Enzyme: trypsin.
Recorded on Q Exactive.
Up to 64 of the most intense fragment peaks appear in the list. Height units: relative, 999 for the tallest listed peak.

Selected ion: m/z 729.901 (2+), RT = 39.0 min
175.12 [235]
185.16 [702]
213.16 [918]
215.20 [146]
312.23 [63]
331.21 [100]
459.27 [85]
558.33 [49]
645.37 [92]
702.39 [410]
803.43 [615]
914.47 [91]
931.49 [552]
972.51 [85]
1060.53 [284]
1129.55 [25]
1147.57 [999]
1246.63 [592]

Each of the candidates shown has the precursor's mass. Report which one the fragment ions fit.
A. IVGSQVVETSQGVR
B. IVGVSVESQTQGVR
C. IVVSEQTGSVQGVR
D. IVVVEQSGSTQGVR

C, i.e. IVVSEQTGSVQGVR. The matched b and y ions number 5 for A, 5 for B, 13 for C and 7 for D.

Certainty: high
Annotation: 175.12 y1, 331.21 y3, 459.27 y4, 558.33 y5, 645.37 y6, 702.39 y7, 803.43 y8, 931.49 y9, 1060.53 y10, 1147.57 y11, 1246.63 y12, 213.16 b2, 312.23 b3, 914.47 y9-NH3, 1129.55 y11-H2O, 185.16 a2